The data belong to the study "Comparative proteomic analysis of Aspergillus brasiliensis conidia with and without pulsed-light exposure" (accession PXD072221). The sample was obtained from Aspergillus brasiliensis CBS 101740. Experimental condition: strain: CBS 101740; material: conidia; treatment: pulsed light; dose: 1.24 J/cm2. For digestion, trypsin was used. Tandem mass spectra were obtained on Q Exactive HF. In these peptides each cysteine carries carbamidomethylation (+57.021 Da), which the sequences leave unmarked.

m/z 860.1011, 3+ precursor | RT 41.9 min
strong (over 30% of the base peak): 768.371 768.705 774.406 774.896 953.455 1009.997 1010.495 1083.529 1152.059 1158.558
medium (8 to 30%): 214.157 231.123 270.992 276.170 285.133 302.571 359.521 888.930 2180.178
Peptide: FKHFIEGGDYGNREENINGLIR
Reliability: 0.90
Modifications: none
Theoretical neutral mass: 2577.2724 Da
Precursor error: +3.5 ppm
From protein: Ribosomal protein L30 ferredoxin-like fold domain-containing protein (ASPBRDRAFT_24561, A0A1L9UYV3)
Position in protein: 227-248
Precursor neutral mass: 2577.281 Da
Stretches of unproven order: F1-K2, G7-R22
Fragment matches:
276.17  b2
285.13  int HF
768.37  y20^3+
768.71  y20^3+ 13C
888.93  y16^2+
953.46  y17^2+
1010.00  y18^2+
1010.50  y18^2+ 13C
1083.53  y19^2+
1152.06  y20^2+